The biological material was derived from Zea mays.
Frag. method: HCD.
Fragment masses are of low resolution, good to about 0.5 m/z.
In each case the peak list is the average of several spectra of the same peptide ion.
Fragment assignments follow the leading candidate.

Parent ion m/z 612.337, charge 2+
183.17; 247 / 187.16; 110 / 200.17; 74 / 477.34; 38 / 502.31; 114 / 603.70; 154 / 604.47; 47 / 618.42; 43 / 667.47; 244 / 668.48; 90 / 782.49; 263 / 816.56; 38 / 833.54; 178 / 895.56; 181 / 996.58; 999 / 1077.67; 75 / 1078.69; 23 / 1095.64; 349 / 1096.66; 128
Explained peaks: 667.47 y5 | 782.49 y6 | 895.56 y7 | 996.58 y8 | 1095.64 y9 | 833.54 b7 | 502.31 y4-H2O | 816.56 b7-NH3 | 200.17 a2 | 603.70 p-H2O(2+) | 668.48 y5 iso1 | 1096.66 y9 iso1
Ranking:
1. KVTIDFEPFK, firm, 99%
PTMs: none
Molecular formula: C59H90N12O16
Calculated mass: 1222.6598 Da
Cleavages seen: 6 of 9
Order not fixed by the main ion series: F6-E7, P8-K10